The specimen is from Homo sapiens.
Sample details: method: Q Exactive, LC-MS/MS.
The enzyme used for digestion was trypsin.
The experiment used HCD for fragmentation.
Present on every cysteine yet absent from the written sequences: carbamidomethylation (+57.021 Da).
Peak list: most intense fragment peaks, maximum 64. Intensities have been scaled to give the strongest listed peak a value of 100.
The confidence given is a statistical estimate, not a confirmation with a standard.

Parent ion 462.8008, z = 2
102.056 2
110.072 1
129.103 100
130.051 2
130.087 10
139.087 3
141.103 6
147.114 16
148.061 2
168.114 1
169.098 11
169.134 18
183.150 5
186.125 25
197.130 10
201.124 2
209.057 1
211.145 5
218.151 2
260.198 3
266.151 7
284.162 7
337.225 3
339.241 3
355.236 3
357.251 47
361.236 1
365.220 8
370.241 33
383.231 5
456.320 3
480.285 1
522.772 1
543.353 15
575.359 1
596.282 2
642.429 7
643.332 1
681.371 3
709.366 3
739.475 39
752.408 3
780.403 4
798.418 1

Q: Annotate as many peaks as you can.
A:
ion	m/z
y1	147.114
y2	260.198
y3	357.251
y4	456.320
y5	543.353
y7	739.475
y7++	370.241
b2	186.125
y1-H2O	129.103
y1-NH3	130.087
y3-H2O	339.241
y7-H2O++	361.236
b2-H2O	168.114
b2-NH3	169.098
b3-NH3	266.151
b4-NH3	365.220
internal PV-CO	169.134
internal PL-CO	183.150
internal PV	197.130
internal PL	211.145
internal PVS	284.162
internal PVSV	383.231
internal PVSVP	480.285

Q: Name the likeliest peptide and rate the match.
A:
* GKPVSVPLK	0.99

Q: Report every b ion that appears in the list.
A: b2.